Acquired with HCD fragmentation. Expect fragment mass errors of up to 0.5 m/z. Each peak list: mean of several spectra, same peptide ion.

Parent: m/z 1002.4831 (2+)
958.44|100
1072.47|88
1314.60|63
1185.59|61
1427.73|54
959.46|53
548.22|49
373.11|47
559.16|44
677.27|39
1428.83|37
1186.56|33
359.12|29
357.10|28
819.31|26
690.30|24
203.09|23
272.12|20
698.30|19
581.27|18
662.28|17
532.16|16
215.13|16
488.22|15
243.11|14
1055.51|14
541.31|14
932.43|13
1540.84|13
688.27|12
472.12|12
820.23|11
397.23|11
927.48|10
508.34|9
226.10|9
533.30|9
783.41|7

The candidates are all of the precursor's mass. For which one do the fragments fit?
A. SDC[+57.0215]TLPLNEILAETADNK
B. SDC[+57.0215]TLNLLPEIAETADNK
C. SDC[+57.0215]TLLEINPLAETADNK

SDC[+57.0215]TLLEINPLAETADNK (C). Matching b and y ions: 7 for A, 6 for B and 12 for C.

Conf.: almost certain
Annotation: 958.44 [y9], 1072.47 [y10], 1314.60 [y12], 1185.59 [y11], 1427.73 [y13], 959.46 [y9 iso1], 548.22 [y5], 559.16 [b5-18], 677.27 [y6], 1428.83 [y13 iso1], 1186.56 [y11 iso1], 359.12 [y3-17], 819.31 [b7], 690.30 [b6], 203.09 [b2], 662.28 [a6], 243.11 [y2-18], 1055.51 [y10-17], 932.43 [b8], 1540.84 [y14], 820.23 [b7 iso1]